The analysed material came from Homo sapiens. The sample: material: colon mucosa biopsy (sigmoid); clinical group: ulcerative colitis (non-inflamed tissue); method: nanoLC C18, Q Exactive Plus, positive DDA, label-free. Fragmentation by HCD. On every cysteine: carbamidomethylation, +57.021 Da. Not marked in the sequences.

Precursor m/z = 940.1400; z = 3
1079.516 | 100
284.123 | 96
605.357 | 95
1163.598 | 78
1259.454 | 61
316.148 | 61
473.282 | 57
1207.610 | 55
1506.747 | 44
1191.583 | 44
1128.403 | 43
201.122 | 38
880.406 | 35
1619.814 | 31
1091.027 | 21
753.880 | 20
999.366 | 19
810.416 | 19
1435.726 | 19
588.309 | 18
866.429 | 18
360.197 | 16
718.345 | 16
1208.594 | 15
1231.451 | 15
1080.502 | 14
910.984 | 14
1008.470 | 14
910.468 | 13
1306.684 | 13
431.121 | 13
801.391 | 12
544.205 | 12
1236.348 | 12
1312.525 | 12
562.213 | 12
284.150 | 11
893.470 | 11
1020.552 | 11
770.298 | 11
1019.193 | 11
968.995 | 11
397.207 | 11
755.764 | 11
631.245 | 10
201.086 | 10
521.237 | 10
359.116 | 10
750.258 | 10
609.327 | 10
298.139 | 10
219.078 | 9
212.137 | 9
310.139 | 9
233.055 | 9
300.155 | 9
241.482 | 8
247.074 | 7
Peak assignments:
360.20: y3 +ANR
473.28: y4 +I
588.31: y5 +D
880.41: y7 +YE
1008.47: y8 +Q
1079.52: y9 +A
1207.61: y10 +K
1306.68: y11 +V
1435.73: y12 +E
1506.75: y13 +A
753.88: y13^2
1619.81: y14 +I
810.42: y14^2
910.47: y16^2 +SI
298.14: int(LDS-H2O)
300.16: int(AEV)
316.15: int(LDS)
Plausible peptides:
1) [Carbamyl]-NNRNLDLDSIIAEVKAQYEDIANR as its M+1 isotope 80%
Neutral mass: 2817.398 Da (M+1 peak)